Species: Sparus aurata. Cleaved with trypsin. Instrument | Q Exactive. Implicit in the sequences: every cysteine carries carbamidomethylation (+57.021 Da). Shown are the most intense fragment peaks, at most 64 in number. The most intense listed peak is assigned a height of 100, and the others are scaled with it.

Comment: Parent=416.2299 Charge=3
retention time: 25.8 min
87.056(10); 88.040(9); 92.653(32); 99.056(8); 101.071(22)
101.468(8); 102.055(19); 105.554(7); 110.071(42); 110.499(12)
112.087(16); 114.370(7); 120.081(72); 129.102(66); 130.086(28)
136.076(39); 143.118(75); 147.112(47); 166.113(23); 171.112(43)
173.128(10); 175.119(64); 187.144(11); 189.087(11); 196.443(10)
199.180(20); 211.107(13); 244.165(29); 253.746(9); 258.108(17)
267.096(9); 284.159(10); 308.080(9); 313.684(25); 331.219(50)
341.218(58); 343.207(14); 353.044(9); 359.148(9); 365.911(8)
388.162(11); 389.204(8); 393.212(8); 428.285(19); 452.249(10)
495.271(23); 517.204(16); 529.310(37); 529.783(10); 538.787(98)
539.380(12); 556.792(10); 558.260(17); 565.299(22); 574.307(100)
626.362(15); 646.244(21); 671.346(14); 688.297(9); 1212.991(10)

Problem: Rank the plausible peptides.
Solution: VASSTLLEDRR [0.99]

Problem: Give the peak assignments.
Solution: 88.040 immonium D, 102.055 immonium E, 112.087 immonium R-NH3, 143.118 a2, 166.113 y2 2+, 171.112 b2, 175.119 y1, 331.219 y2, 389.204 int. SSTL, 495.271 y8 2+, 529.783 y9-H2O 2+, 538.787 y9 2+, 558.260 y4-NH3, 565.299 y10-H2O 2+, 574.307 y10 2+, 671.346 y5-NH3